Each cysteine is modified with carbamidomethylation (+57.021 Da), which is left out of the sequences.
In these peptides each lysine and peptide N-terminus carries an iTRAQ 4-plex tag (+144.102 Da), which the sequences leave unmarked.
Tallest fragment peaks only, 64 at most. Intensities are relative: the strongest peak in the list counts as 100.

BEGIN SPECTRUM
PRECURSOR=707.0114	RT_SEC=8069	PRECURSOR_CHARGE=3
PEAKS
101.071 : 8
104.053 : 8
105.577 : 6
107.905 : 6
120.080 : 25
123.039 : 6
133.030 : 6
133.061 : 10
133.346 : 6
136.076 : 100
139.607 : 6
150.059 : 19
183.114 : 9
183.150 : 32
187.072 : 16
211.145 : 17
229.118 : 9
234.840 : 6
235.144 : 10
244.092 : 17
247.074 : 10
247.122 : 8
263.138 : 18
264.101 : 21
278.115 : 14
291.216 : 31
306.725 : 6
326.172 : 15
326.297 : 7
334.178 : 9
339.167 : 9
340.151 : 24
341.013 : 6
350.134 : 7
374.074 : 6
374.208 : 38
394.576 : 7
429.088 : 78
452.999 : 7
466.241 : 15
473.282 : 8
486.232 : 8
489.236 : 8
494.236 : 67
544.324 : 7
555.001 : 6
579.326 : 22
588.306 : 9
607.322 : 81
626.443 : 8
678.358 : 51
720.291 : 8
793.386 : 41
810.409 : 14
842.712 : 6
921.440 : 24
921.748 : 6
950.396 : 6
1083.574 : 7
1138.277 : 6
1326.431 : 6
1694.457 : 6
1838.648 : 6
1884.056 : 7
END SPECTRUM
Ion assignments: y1 +M = 150.06; y2 +N = 264.10; b3 +DSF = 494.24; b4 +L = 607.32; b5 +A = 678.36; b6 +D = 793.39; b7 +Q = 921.44; y2-NH3 = 247.07; a3 = 466.24; a4 = 579.33; int(PI-CO) = 183.15; int(AD) = 187.07; int(PI) = 211.15; int(LD) = 229.12; int(YV-CO) = 235.14; int(DQ) = 244.09; int(YV) = 263.14; int(YN) = 278.12; int(LDP) = 326.17; int(YVA) = 334.18; int(PIY) = 374.21; int(DPIY) = 489.24; imm Q = 101.07; imm M = 104.05; imm F = 120.08; imm Y = 136.08
Candidate sequences:
#1 DSFLADQLDPIYVAYNM (prob. 90%)
Mods: only the fixed ones
Calculated mass: 2118.0101 Da
Error: +1.1 ppm
Matched intensity: 65%
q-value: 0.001

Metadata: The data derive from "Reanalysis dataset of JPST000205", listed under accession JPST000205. The analysed material came from Homo sapiens. Quantitative proteomics comparing a metastatic clone of the colorectal cancer cell line HCT116 with its non-metastatic parent clone. Samples were iTRAQ 4-plex labelled (metastatic: 116/117. Sample conditions: strain: HCT116; material: cells; health: colorectal cancer; itraq mix: metastatic clone (116, 117) vs non-metastatic parent clone (114, 115). Proteins were proteolysed with trypsin. Acquired on LTQ Orbitrap Velos.